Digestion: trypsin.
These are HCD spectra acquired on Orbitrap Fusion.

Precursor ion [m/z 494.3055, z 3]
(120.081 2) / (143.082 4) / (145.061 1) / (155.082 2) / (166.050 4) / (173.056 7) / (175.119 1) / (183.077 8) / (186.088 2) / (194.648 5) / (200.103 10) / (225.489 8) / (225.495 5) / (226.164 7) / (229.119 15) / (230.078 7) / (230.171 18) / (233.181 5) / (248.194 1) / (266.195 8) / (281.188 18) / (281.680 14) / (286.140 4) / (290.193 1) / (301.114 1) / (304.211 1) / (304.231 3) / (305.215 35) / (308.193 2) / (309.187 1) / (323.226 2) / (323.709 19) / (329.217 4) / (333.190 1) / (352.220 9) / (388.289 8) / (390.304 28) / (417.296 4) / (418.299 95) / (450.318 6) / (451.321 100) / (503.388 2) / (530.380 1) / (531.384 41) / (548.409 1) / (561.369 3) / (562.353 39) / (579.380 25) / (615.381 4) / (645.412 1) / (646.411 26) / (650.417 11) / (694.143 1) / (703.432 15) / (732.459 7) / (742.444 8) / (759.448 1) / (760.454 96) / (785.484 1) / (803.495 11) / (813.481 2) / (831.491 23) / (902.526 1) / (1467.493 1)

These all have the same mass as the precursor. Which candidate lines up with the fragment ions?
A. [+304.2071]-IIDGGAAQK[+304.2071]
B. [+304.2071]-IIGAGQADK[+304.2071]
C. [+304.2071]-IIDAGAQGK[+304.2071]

Option: A; peptide: [+304.2071]-IIDGGAAQK[+304.2071]. Matched b and y ions: 12 for A, 4 for B and 5 for C.

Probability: 0.99
Annotation:
internal-AA: 143.082
internal-DG-28: 145.061
internal-DG: 173.056
internal-GGA: 186.088
internal-AQ: 200.103
y1^2: 226.164
internal-ID: 229.119
internal-DGG: 230.078
y2-17^2: 281.680
internal-IDG: 286.140
y2^2: 290.193
internal-DGGA: 301.114
cleaved tag: 305.215
a1: 390.304
b1: 418.299
y1: 451.321
a2: 503.388
b2: 531.384
y2-18: 561.369
y2-17: 562.353
y2: 579.380
b3: 646.411
y3: 650.417
b4: 703.432
a5: 732.459
b5-18: 742.444
b5: 760.454
a6: 803.495
b6-18: 813.481
b6: 831.491
b7: 902.526